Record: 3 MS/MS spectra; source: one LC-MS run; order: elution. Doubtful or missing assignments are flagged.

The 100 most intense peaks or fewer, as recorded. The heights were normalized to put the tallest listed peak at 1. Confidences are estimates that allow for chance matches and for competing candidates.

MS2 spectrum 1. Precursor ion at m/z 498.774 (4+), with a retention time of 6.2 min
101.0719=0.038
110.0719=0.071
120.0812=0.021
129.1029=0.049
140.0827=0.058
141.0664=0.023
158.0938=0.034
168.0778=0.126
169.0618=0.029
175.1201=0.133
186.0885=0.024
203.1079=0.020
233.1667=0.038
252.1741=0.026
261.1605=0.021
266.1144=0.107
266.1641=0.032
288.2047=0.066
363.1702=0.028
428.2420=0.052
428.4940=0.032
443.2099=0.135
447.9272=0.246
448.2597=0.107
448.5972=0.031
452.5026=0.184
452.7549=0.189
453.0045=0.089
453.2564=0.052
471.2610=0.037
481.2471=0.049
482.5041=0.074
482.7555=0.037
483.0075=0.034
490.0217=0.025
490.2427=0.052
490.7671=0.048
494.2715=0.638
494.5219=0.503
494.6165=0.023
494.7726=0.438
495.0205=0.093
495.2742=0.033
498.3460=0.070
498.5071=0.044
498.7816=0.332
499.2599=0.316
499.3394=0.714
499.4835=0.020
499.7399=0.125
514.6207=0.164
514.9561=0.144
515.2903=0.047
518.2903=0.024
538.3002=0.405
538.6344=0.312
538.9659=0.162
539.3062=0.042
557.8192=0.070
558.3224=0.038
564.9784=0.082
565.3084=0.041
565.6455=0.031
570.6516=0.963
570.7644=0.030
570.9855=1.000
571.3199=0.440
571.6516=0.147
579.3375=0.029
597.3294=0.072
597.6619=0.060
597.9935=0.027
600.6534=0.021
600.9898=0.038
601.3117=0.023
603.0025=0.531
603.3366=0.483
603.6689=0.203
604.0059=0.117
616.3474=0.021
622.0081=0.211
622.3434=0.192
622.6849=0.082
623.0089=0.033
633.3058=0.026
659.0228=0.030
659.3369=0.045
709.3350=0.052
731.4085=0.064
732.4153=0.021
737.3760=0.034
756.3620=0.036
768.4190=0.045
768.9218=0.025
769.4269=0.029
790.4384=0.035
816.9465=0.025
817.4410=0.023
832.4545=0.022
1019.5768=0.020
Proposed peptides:
  QGPPAAEARPARPNPVAHR - 98%
Mods: none; Molecular formula: C85H138N32O24; Backbone bonds with an ion: 10 of 18; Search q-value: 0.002; Protein's organism: Acididesulfobacillus acetoxydans
Peak labels: [(570.99, "y16(3+)+i"), (570.65, "y16(3+)"), (494.27, "parent-H2O(4+)"), (603.00, "y17(3+)"), (494.52, "parent-NH3(4+)"), (603.34, "y17(3+)+i"), (571.32, "y16(3+)+2i"), (494.77, "parent-NH3(4+)+i"), (538.30, "y15(3+)"), (538.63, "y15(3+)+i"), (447.93, "y12(3+)"), (622.01, "y18(3+)"), (603.67, "y17(3+)+2i"), (622.34, "y18(3+)+i"), (452.75, "y17(4+)+i"), (452.50, "y17(4+)"), (514.62, "y14(3+)"), (538.97, "y15(3+)+2i"), (571.65, "y16(3+)+3i"), (514.96, "y14(3+)+i"), (175.12, "y1"), (168.08, "b2-H2O"), (604.01, "y17(3+)+3i"), (266.11, "b3-NH3"), (448.26, "y12(3+)+i"), (495.02, "parent-NH3(4+)+2i"), (453.00, "y17(4+)+2i"), (110.07, "immonium H"), (557.82, "y10(2+)"), (428.24, "y16(4+)"), (453.26, "y17(4+)+3i"), (515.29, "y14(3+)+2i"), (101.07, "a1"), (558.32, "y10(2+)+i"), (790.44, "y7"), (158.09, "a2"), (495.27, "parent-NH3(4+)+3i"), (428.49, "y16(4+)+i"), (448.60, "y12(3+)+2i"), (169.06, "b2-NH3"), (579.34, "y5"), (363.17, "b4-NH3"), (633.31, "b7-H2O"), (186.09, "b2")]

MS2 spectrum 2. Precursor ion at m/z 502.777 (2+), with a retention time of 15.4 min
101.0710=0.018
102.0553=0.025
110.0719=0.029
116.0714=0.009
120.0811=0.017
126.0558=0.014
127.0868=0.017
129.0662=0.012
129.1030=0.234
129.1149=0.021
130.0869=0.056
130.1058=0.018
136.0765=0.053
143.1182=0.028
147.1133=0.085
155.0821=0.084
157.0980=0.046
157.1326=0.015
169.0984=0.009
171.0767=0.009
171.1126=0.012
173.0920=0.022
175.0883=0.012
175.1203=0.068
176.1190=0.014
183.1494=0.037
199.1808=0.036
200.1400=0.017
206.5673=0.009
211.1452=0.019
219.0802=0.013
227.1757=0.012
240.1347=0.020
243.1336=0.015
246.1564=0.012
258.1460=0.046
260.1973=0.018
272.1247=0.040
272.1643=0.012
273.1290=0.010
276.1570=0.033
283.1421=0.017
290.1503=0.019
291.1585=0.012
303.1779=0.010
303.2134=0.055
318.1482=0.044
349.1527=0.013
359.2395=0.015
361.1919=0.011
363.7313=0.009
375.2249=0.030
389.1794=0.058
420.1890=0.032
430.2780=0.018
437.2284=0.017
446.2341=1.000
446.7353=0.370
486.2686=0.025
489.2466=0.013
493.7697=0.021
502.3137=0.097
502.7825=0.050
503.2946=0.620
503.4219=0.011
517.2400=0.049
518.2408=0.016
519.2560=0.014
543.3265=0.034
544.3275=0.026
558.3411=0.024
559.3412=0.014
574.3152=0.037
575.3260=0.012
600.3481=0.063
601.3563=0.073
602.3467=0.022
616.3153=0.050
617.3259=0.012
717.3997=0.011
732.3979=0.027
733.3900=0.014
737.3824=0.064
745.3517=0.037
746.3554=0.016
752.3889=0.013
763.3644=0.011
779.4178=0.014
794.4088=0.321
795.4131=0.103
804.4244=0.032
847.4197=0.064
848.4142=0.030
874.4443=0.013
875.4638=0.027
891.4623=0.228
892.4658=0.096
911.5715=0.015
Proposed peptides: no confident match

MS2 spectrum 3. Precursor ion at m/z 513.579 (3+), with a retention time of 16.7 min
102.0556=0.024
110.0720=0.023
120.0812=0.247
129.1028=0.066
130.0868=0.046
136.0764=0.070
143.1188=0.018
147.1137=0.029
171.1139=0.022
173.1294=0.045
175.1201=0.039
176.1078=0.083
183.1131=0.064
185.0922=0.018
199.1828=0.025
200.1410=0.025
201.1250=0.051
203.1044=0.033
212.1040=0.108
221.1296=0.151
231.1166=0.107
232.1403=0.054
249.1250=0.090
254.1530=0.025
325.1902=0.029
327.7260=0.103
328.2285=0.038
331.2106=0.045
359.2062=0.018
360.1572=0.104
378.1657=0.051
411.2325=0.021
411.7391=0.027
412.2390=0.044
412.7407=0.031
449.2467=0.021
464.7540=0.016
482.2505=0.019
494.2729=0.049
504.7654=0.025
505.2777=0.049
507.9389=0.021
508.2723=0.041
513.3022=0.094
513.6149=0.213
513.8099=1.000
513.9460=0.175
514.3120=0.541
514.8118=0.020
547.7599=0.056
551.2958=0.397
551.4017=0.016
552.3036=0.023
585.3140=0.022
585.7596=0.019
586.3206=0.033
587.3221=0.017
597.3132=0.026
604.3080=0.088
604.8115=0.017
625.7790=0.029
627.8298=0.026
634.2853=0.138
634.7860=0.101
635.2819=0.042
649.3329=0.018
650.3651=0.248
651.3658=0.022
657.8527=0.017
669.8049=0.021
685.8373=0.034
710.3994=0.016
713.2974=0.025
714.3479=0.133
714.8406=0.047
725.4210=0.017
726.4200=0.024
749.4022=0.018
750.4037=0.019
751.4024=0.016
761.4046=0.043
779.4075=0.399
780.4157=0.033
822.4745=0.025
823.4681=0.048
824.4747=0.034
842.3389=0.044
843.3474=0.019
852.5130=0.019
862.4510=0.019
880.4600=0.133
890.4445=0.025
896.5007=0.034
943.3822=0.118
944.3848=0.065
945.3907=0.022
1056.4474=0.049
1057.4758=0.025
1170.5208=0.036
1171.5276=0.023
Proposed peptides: unassigned
Several fragments fit a peptide of similar m/z: FTEVGYVGR [z=2] - y1 175.12, y2 232.14, b2 249.13, y3 331.21, b3 378.17, y4 494.27, y5 551.30, y6 650.37, y7 779.41

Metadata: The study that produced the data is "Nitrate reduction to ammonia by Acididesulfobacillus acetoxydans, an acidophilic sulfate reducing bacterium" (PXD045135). Material from Acididesulfobacillus acetoxydans was analysed. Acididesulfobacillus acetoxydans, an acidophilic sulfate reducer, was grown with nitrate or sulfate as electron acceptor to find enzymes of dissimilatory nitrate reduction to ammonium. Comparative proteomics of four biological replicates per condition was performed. Recorded for this sample: strain: DSM 29876; material: cells; medium: anoxic basal medium with glycerol and yeast extract; time: mid-exponential phase; treatment: nitrate as electron acceptor (20 mM nitrate). The digest was prepared with trypsin. Instrument: Orbitrap Exploris 480; fragmentation: HCD.